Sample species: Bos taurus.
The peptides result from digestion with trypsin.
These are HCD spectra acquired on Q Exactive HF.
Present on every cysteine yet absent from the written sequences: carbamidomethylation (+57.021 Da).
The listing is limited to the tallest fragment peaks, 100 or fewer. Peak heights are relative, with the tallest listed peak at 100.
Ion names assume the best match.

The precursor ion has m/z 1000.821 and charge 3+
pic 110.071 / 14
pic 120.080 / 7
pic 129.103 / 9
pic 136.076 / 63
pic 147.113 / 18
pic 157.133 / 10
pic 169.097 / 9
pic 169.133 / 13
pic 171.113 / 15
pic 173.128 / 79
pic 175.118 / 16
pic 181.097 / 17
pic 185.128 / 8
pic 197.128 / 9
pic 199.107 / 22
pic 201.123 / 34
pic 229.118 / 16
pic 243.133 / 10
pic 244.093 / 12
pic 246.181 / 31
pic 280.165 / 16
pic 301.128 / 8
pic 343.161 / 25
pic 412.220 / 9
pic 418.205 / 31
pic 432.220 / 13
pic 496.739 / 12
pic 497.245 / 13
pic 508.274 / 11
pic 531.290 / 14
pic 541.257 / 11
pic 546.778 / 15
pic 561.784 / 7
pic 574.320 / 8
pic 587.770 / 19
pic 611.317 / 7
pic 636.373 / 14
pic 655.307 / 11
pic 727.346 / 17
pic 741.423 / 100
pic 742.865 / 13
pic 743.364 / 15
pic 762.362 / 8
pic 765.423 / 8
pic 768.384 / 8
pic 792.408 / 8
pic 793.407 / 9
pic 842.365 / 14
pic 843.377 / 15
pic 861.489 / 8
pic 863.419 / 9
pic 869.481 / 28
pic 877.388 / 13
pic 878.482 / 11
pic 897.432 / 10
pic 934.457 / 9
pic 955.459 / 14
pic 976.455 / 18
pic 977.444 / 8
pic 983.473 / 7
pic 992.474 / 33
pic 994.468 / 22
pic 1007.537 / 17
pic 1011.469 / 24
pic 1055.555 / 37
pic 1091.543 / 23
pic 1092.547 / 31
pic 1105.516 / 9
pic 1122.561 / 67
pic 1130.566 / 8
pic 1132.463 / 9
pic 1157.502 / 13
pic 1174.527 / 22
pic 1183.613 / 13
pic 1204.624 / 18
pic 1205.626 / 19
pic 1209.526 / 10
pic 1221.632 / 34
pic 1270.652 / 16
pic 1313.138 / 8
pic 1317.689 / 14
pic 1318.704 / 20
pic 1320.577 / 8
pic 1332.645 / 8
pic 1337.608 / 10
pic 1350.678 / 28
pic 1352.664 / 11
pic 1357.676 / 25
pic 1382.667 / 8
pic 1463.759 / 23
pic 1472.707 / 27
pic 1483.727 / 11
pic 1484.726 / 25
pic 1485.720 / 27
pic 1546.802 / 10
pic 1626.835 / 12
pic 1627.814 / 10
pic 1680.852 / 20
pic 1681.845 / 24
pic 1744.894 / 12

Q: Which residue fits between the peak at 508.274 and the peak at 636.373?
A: The distance between the peaks is 128.099, which fits the residue mass of lysine (K), 128.095.

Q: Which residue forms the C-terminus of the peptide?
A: Lysine, i.e. K.

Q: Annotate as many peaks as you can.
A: 173.128 (a2); 1122.561 (y9); 136.076 (imm Y); 201.123 (b2); 1221.632 (y10); 246.181 (y2); 1350.678 (y11); 343.161 (internal VNE); 1463.759 (y12); 1205.626 (y10-NH3 isotope); 1204.624 (y10-NH3); 147.113 (y1); 1007.537 (y8); 280.165 (b3-H2O); 636.373 (y5); 1626.835 (y13); 508.274 (y4); 878.482 (y7); 541.257 (internal PTVNE); 655.307 (internal PTVNEN); 129.103 (y1-H2O); 412.220 (internal PTVN); 1130.566 (y18^2); 765.423 (y6); 1332.645 (y11-H2O); 561.784 (y9^2); 611.317 (y10^2); 120.080 (imm F)

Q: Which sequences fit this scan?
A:
#1 SIPTVNENLENYYLEVN(deam)ELEKFDVK (99%)

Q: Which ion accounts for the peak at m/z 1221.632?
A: mz=1221.632; ion=y10; description=the last 10 residues (VNELEKFDVK), charge 1+

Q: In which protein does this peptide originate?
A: Lumican (LUM, Q05443), residues 272 to 296.

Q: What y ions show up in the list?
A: y1, y2, y4, y5, y6, y7, y8, y9, y10, y11, y12, y13 and y18.